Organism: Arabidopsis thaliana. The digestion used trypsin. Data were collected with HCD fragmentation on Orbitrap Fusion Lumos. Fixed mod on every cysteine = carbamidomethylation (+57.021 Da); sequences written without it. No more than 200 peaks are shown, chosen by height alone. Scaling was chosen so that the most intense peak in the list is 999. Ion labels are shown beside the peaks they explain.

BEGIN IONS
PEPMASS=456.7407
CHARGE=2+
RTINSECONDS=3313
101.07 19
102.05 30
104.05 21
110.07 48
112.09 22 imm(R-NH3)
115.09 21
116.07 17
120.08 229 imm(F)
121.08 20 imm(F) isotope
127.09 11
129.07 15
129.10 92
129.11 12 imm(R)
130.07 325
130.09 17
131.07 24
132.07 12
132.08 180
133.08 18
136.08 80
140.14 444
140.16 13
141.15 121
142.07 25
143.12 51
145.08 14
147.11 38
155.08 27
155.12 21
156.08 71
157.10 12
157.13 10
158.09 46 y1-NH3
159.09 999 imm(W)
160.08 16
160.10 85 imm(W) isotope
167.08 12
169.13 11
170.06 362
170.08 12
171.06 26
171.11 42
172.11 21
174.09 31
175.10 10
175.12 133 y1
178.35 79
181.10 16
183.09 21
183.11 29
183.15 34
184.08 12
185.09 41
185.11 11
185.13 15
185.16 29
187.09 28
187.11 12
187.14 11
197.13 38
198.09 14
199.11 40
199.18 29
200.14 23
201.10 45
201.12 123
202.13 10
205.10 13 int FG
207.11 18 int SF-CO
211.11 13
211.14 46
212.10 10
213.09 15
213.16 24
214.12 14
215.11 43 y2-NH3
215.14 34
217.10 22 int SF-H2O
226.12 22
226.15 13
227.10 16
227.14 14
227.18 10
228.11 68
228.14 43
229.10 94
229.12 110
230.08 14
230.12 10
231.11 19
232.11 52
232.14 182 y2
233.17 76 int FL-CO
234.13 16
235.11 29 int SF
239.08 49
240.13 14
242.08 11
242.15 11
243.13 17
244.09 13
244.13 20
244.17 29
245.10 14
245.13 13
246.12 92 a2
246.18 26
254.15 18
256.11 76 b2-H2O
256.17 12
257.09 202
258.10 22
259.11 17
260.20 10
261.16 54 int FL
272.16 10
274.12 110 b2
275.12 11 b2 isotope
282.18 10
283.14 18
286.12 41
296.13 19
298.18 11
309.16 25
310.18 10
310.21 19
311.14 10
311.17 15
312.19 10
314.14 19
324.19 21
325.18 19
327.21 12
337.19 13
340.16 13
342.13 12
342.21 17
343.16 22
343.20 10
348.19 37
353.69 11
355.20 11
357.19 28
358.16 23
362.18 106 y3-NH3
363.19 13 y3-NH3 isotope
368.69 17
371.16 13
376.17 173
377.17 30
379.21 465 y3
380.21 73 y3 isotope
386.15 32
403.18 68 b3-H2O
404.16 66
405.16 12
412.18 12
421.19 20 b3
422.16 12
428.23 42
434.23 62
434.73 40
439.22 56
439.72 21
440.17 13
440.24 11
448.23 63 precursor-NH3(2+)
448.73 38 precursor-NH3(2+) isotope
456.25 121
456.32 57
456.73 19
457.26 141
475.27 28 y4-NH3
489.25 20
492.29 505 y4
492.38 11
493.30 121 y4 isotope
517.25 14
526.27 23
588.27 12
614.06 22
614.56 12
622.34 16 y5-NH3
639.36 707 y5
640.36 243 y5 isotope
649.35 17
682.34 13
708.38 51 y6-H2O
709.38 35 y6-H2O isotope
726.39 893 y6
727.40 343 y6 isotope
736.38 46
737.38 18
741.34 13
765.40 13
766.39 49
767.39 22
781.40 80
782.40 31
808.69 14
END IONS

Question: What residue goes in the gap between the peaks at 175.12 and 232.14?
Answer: Gap of 57.02 observed, consistent with residue mass 57.02 for glycine (G).

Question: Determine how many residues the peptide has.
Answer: 7 residues long.

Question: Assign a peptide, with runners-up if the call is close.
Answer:
1. WSFLFGR (99%)

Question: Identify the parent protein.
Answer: At2g34560 (CCP1, O64691), residues 11 to 17.

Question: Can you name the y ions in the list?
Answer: y1, y2, y3, y4, y5 and y6.